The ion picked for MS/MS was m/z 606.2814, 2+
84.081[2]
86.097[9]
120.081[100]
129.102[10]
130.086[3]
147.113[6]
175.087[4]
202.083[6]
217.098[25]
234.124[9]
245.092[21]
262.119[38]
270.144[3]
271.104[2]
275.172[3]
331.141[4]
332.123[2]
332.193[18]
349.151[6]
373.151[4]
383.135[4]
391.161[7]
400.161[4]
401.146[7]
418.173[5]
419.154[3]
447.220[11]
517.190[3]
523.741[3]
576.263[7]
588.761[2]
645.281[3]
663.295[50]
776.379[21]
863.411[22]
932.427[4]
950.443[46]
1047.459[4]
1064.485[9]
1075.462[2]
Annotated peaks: y1+ +K = 147.11, y2+ +Q = 275.17, y3+ +G = 332.19, y4+ +D = 447.22, y5+ +E = 576.26, y6+ +S = 663.30, y7+ +I = 776.38, y8+ +S = 863.41, y9+ +S = 950.44, y10+ +N = 1064.49, b2+ +FN = 262.12, b3+ +S = 349.15, y1-H2O+ = 129.10, y1-NH3+ = 130.09, y6-H2O+ = 645.28, y9-H2O+ = 932.43, y10-H2O++ = 523.74, b2-NH3+ = 245.09, b3-H2O+ = 331.14, b3-NH3+ = 332.12, b4-H2O+ = 418.17, b4-NH3+ = 419.15, a2+ = 234.12, int(NS) = 202.08, imm. K-NH3 = 84.08, imm. L/I = 86.10, imm. F = 120.08
Matches: {"FNSSISEDGQK": "99%"}
Modified residues: none
Chemical formula: C50H78N14O21
Theoretical neutral mass: 1210.5466 Da
Precursor mass error: +1.4 ppm
Matched intensity: 86%
Bond coverage: 10 of 10
From protein: Acetyltransferase component of pyruvate dehydrogenase complex (aceF, A0A6L9JLF1)
Position in protein: 379-389
Observed mass: 1210.548 Da
Order not fixed by the main ion series: none

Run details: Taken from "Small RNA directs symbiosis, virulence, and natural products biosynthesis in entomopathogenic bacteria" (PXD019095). Organism: Photorhabdus laumondii. The digesting enzyme was trypsin. For these measurements the instrument was Q Exactive.